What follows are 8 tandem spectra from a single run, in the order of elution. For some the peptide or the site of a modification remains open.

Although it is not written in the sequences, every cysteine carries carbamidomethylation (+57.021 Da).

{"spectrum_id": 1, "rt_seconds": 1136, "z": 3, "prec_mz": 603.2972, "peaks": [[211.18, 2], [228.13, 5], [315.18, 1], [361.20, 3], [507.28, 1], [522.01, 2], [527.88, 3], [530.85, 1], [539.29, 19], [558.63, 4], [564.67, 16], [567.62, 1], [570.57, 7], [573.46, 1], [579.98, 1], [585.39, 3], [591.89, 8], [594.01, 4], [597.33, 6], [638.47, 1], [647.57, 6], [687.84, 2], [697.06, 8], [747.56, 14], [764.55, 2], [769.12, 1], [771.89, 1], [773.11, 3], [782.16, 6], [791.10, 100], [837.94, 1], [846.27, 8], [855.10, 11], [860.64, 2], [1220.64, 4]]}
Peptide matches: {"VQSTVTDKRETSDGER": "strong, 90%"}
Mods: none
Precursor neutral mass: 1806.870 Da
Residues the ladder does not order: T6-D7, K8-D13, G14-R16
Peak assignments: 211.18 -> b2-NH3, 228.13 -> b2, 315.18 -> b3, 361.20 -> y3, 527.88 -> y14+++, 539.29 -> y9++, 570.57 -> y15+++, 647.57 -> y11++, 697.06 -> y12++, 747.56 -> y13++, 791.10 -> y14++, 846.27 -> y15-H2O++ or y15-NH3++, 855.10 -> y15++

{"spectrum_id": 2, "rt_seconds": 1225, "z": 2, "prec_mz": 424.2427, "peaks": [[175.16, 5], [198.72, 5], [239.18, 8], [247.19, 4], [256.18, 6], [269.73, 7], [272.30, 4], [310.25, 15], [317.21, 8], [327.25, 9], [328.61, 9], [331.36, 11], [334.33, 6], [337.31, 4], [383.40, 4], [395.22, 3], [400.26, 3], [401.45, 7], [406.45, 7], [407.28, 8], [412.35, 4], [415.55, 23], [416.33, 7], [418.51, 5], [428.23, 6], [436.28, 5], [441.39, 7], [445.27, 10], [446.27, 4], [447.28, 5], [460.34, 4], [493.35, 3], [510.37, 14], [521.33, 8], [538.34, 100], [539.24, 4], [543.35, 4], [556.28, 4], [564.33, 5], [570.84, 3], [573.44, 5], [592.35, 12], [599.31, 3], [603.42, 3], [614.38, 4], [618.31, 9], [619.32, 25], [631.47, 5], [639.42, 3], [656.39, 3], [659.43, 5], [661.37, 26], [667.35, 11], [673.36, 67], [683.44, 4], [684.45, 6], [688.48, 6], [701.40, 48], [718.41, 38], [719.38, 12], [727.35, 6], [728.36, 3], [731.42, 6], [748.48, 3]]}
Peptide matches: {"VRAPNYK": "moderate, 75%"}
Precursor neutral mass: 846.471 Da
Peak assignments: 239.18 -> b2-NH3, 256.18 -> b2, 310.25 -> y2 or b3-NH3, 327.25 -> b3, 407.28 -> b4-NH3, 415.55 -> prec-H2O++, 510.37 -> a5, 538.34 -> b5, 539.24 -> b5 iso1, 592.35 -> y5, 673.36 -> a6, 683.44 -> b6-H2O, 684.45 -> b6-NH3, 701.40 -> b6, 731.42 -> y6-NH3, 748.48 -> y6

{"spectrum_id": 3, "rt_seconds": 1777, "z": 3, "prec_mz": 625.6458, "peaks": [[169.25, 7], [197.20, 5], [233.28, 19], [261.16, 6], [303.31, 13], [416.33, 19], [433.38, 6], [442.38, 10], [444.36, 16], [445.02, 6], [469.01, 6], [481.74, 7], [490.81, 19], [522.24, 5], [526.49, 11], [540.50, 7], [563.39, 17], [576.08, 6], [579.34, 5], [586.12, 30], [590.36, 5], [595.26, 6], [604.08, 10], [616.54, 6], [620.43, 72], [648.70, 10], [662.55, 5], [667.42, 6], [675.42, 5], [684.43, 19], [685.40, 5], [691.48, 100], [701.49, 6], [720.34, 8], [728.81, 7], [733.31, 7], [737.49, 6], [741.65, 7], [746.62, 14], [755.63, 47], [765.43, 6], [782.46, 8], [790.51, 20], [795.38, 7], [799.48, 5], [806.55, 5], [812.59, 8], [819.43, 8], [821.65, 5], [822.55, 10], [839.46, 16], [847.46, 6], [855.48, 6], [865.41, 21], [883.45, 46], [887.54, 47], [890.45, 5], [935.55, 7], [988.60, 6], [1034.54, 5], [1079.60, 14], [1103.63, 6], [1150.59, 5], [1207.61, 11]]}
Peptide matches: {"TTYCLGMSEFLRALGR": "weak, 60%"}
Precursor neutral mass: 1873.916 Da
Peak assignments: 416.33 -> y4, 522.24 -> b9++, 590.36 -> y10++, 675.42 -> y12++, 746.62 -> y13-H2O++, 755.63 -> y13++, 822.55 -> b14++, 887.54 -> y15++

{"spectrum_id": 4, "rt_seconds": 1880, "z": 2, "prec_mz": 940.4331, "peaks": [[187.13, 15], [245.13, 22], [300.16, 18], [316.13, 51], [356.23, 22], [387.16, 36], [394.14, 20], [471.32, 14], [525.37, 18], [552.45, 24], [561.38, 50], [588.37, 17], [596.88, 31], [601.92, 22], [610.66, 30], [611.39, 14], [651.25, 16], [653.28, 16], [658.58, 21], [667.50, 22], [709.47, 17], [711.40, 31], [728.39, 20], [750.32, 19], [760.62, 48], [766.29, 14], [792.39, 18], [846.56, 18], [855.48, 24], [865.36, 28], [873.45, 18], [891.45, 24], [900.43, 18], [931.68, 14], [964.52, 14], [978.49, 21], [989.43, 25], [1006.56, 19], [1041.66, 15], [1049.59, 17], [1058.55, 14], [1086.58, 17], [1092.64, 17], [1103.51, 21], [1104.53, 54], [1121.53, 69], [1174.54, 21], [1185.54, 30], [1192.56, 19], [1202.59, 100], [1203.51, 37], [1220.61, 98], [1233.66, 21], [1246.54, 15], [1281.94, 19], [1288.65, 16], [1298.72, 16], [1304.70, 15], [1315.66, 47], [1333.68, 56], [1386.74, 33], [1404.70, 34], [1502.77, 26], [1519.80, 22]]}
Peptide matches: unknown
Precursor neutral mass: 1878.852 Da

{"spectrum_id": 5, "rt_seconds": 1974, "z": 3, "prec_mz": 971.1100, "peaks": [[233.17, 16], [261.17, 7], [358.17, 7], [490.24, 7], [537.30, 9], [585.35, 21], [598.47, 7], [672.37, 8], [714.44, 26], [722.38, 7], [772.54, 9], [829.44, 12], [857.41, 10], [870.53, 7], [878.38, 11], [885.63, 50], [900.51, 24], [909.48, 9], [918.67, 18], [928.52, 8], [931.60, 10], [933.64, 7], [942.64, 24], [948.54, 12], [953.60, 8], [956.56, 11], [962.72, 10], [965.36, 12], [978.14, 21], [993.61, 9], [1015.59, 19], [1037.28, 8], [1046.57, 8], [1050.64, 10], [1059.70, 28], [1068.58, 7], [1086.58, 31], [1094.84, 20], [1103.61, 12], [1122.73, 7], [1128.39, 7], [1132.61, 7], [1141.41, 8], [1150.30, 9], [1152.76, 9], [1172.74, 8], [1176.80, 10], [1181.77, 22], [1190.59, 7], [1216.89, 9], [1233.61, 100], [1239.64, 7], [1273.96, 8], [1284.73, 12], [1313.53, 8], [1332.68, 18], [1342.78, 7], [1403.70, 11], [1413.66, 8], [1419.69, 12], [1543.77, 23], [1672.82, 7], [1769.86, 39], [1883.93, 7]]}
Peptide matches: unidentified
Precursor neutral mass: 2910.308 Da

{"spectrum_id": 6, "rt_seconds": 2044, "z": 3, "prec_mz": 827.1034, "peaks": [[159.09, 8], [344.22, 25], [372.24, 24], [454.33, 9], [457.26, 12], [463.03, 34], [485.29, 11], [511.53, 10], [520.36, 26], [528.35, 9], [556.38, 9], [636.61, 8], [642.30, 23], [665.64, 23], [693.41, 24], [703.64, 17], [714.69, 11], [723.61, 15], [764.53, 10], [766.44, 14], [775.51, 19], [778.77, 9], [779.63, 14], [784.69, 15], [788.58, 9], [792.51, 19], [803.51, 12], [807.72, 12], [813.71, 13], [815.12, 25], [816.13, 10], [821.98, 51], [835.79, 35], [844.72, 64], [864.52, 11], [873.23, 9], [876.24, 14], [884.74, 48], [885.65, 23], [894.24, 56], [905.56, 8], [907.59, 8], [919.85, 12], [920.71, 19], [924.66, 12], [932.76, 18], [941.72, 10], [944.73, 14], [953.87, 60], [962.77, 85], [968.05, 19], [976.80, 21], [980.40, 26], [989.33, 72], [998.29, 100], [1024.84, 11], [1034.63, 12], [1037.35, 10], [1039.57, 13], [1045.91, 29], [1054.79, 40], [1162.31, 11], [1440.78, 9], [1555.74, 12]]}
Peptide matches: {"VGGWVGHVLEQYDDNRLIRPR": "strong, 90%"}
Mods: none
Precursor neutral mass: 2478.288 Da
Residues the ladder does not order: V1-G2, G3-G6, Q11-D13, R16-R21
Peak assignments: 159.09 -> imm. W, 372.24 -> a4, 463.03 -> y7++, 520.36 -> y8++, 528.35 -> a6, 556.38 -> b6, 642.30 -> y15+++, 693.41 -> b7, 723.61 -> y11++, 778.77 -> b14++ or y12-H2O++, 792.51 -> b8 or y6-H2O, 835.79 -> b15++, 844.72 -> y13++, 894.24 -> y14++, 905.56 -> b9, 907.59 -> y7-NH3, 924.66 -> y7, 962.77 -> y15++, 1034.63 -> b10, 1039.57 -> y8, 1162.31 -> y19++, 1440.78 -> b13, 1555.74 -> b14

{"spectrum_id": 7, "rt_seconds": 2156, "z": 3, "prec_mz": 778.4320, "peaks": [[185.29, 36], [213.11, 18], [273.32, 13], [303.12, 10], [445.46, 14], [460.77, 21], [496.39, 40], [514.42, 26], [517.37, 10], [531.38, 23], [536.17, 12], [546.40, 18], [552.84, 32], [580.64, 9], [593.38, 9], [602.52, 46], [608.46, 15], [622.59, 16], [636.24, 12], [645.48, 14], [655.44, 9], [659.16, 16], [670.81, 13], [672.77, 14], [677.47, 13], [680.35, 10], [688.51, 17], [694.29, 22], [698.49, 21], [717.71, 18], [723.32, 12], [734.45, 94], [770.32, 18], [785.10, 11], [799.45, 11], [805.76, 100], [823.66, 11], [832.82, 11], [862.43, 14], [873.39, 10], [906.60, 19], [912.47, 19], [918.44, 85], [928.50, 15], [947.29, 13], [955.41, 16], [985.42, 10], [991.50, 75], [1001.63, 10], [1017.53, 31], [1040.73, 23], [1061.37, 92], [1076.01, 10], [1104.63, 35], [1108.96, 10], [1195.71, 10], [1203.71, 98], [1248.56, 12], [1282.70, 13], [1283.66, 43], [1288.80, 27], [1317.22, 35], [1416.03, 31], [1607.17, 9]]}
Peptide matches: {"VLPDIRPDEPAIVIAGYPNVGK": "very strong, 99%"}
Mods: none
Precursor neutral mass: 2332.274 Da
Residues the ladder does not order: V1-L2, P3-D4, I5-D8, E9-A11, P18-N19, V20-K22
Peak assignments: 185.29 -> a2, 213.11 -> b2, 303.12 -> y3, 496.39 -> y5-H2O, 514.42 -> y5, 602.52 -> b11++, 659.16 -> b12++, 677.47 -> y6, 734.45 -> y7, 805.76 -> y8, 906.60 -> b8, 918.44 -> y9, 955.41 -> y18++, 1017.53 -> y10, 1061.37 -> y20++, 1203.71 -> b11, 1416.03 -> b13

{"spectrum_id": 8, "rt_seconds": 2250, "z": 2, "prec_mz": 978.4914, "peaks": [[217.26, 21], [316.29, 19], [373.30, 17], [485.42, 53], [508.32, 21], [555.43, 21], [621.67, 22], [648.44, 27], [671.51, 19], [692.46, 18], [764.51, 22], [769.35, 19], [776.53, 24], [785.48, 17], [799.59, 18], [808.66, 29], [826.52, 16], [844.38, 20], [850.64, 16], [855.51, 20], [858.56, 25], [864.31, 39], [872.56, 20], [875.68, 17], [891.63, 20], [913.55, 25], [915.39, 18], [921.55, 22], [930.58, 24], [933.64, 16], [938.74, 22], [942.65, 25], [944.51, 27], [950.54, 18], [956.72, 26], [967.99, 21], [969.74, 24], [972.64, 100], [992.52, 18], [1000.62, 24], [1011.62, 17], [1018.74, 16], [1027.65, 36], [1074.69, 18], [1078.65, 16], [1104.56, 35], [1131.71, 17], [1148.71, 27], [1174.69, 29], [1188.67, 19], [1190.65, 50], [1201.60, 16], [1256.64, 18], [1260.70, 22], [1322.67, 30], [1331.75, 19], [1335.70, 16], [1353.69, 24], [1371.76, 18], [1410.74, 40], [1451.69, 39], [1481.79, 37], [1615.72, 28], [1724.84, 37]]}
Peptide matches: {"MVPFAGYSMPVQYPAGIK": "very strong, 99%"}
Mods: none
Precursor neutral mass: 1954.968 Da
Residues the ladder does not order: M1-F4, S8-M9, P14-K18
Peak assignments: 485.42 -> y5, 648.44 -> y6, 776.53 -> y7, 858.56 -> y8-NH3, 875.68 -> y8, 969.74 -> prec-H2O++, 972.64 -> y9, 1190.65 -> y11, 1335.70 -> y12-H2O, 1353.69 -> y12, 1410.74 -> y13, 1481.79 -> y14

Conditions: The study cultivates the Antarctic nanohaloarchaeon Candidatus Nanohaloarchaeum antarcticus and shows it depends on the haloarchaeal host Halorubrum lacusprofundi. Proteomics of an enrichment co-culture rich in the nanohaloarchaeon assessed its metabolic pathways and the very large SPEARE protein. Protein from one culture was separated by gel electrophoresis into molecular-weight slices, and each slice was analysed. Recorded for this sample: run type: fraction series; organism: Candidatus Nanohaloarchaeum antarcticus with Halorubrum lacusprofundi (enrichment co-culture); material: cells (whole cell protein extract); extract: SDS-PAGE gel slice, in-gel trypsin digest; fraction: gel slice below 52 kDa. Protease used: trypsin. Measured on Orbitrap Fusion Lumos. Fragment masses are of low resolution, good to about 0.5 m/z.